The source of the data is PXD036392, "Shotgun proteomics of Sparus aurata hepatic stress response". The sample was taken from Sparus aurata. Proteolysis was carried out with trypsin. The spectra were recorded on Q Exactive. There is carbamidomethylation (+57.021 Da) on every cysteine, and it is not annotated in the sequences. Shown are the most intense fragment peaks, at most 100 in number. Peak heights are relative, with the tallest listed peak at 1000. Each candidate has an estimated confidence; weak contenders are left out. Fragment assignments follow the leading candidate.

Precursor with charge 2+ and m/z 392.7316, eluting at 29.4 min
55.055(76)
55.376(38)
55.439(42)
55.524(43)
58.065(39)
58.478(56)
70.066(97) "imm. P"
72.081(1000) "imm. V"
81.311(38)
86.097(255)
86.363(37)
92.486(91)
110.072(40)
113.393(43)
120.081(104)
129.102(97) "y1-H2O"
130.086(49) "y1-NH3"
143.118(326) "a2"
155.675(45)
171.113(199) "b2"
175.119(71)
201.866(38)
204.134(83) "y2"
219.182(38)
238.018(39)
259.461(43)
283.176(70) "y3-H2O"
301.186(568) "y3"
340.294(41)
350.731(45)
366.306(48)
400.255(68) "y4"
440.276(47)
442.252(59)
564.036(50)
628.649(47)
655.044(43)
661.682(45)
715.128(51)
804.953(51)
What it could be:
#1 VAVDVPGK - 0.99
Modified residues: none
Monoisotopic mass: 783.4491 Da
Mass error: -0.5 ppm
Matched intensity: 60%
Cleavages seen: 4 of 7
Order taken from the database: V1-A2, V3-D4, G7-K8